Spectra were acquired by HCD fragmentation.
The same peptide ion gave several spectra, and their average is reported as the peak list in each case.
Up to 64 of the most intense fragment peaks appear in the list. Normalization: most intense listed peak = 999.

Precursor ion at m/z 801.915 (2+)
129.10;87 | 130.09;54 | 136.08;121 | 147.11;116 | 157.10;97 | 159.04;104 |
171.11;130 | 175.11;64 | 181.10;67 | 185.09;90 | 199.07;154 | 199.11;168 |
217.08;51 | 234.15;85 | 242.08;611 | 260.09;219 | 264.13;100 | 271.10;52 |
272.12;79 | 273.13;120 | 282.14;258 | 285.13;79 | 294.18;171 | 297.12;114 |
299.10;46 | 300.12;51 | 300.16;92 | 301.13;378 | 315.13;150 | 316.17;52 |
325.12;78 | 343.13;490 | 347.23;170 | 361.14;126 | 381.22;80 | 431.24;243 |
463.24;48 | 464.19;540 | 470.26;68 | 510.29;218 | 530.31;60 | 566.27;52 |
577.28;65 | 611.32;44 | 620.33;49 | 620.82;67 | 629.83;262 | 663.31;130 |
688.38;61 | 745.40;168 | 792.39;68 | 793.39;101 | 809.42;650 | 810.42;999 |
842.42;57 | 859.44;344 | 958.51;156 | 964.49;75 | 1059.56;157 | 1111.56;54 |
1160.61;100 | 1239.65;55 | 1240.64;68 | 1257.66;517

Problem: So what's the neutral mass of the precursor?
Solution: By the relation M = (m/z − 1.00728) × 2, M is 1601.815 Da.

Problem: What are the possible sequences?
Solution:
#1 NASAVTTVNGGTVHFK, probability 0.99

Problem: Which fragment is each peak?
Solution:
y8 859.44
y3 431.24
y2 294.18
y7 745.40
y10 1059.56
y9 958.51
y1 147.11
y11 1160.61
y1-18 129.10
y6 688.38
y4 530.31
y8-17 842.42
y1-17 130.09